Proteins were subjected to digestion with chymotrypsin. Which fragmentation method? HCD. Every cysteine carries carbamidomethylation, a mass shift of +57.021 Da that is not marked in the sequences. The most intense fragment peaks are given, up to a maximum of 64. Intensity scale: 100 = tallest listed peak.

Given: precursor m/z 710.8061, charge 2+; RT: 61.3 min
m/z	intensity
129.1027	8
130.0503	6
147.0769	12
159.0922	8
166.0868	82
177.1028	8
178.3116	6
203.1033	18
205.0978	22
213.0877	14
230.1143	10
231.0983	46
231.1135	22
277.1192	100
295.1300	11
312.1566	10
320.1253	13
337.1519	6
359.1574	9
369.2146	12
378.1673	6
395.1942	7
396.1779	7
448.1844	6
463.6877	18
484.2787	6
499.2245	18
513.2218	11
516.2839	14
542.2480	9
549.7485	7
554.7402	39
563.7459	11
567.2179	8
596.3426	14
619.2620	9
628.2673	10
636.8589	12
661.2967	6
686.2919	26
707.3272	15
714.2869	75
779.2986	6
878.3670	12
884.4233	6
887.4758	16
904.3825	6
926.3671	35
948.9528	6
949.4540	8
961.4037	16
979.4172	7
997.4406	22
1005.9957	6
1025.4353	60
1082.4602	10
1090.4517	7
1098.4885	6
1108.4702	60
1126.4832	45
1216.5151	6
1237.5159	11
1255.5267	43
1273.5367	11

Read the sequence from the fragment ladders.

With m/z 710.8061 and charge 2+, the precursor has a neutral mass of 1419.598 Da.

y series (read from the C-terminus; start 19.018, water plus a proton):
y1 166.0868: +147.0690 = F
y2 295.1300: +129.0432 = E
y3 396.1779: +101.0479 = T
y? 707.3272: +311.1493 = a stretch that the mass alone does not identify
y? 1216.5151: +509.1879 = a stretch that the mass alone does not identify
y? 1273.5367: +57.0216 = G
From the last y ion up to MH+: 147.07 = F

b-ion ladder, read starting at the N-terminus, from a single proton (1.007):
b2 205.0978: +204.0905 = perhaps F + G (order unknown)
b3 320.1253: +115.0275 = D
b4 448.1844: +128.0591 = Q
b6 714.2869: +266.1025 = perhaps E + H (order unknown)
b8 926.3671: +212.0802 = perhaps D + P (order unknown)
b9 1025.4353: +99.0682 = V
b10 1126.4832: +101.0479 = T
b11 1255.5267: +129.0435 = E
Between the last b ion and the whole peptide (MH+ - H2O): 147.07 = F

These steps get as far as FGDQ[266.1025][212.0802]VTEF, leaving the gaps open.

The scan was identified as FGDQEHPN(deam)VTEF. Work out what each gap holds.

266.1025 = EH (calculated 266.102)
212.0802 = PN(deam) (calculated 212.080)
Total: 1419.594 Da calculated, 1419.598 Da from the precursor.

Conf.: 0.95
Identified fragments:
m/z 277.1192: y2-H2O
m/z 166.0868: y1
m/z 714.2869: b6
m/z 1108.4702: b10-H2O
m/z 1025.4353: b9
m/z 231.0983: internal TE
m/z 1126.4832: b10
m/z 1255.5267: b11
m/z 554.7402: b10-H2O^2
m/z 926.3671: b8
m/z 686.2919: a6
m/z 997.4406: a9
m/z 205.0978: b2
m/z 203.1033: internal TE-CO
m/z 463.6877: b8^2
m/z 707.3272: y6
m/z 213.0877: internal PN(deam)
m/z 320.1253: b3
m/z 1273.5367: y11
m/z 563.7459: b10^2
m/z 513.2218: b9^2
m/z 1237.5159: b11-H2O
m/z 295.1300: y2
m/z 312.1566: internal PN(deam)V
m/z 628.2673: b11^2
m/z 619.2620: b11-H2O^2
m/z 542.2480: y9-H2O^2
m/z 177.1028: a2
m/z 396.1779: y3
m/z 1216.5151: y10
m/z 378.1673: y3-H2O
m/z 1098.4885: a10
m/z 448.1844: b4